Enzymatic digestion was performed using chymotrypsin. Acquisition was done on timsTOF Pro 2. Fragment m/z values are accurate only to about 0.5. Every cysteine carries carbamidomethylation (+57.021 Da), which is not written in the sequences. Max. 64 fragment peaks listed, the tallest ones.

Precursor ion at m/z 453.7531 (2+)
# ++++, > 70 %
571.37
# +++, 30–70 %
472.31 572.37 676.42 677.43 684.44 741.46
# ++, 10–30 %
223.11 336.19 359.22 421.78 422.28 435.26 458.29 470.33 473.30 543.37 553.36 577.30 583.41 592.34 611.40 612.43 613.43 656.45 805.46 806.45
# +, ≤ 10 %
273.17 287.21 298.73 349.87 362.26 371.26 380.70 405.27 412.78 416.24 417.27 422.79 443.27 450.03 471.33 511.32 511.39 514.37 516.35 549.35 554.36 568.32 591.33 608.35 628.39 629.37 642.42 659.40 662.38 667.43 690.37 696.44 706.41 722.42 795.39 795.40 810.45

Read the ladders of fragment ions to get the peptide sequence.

At charge 2+, a precursor m/z of 453.7531 gives a neutral mass of 905.492 Da.

y series, C-terminal end first, starting from the mass of water plus a proton (19.018):
y2 223.11: +204.09 = perhaps F + G, or G + M(+15.99) (order unknown)
y3 336.19: +113.08 = L/I
y4 435.26: +99.07 = V
y6 676.42: +241.16 = perhaps K/Q + L/I (order unknown)
y7 805.46: +129.04 = E
Going from the last y ion to the whole peptide (MH+): 101.04 = T

With a proton (1.007) as the starting point, the b ladder from the N-terminus reads:
b? 359.22: +358.21 = residues not identified by this step
b? 472.31: +113.09 = L/I
b? 571.37: +99.06 = V
b? 684.44: +113.07 = L/I
b? 741.46: +57.02 = G
Gap between the last b ion and the whole peptide (MH+, less water): 147.03 = possibly F, or M(+15.99)

b 359.22 plus y 676.42 differs from the neutral mass plus two protons by 128.13 = K/Q

Reading, N- to C-terminus: TE(K/Q)LVLG[gap 147.03] (unresolved stretches are given as masses). I and L are not distinguished.

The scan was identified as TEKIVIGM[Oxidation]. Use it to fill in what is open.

- M[Oxidation]: calculated 147.035, observed 147.03
The peptide's calculated mass is 905.489 Da.

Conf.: 0.99
Matched peaks: y2 (223.11); y3 (336.19); y4 (435.26); y6 (676.42); y7 (805.46); b3 (359.22); b4 (472.31); b5 (571.37); b6 (684.44); b7 (741.46); y4-H2O (417.27); y6-NH3 (659.40); b5-H2O (553.36); b6-NH3 (667.43); a5 (543.37); a6 (656.45); b4 iso1 (473.30); b5 iso1 (572.37)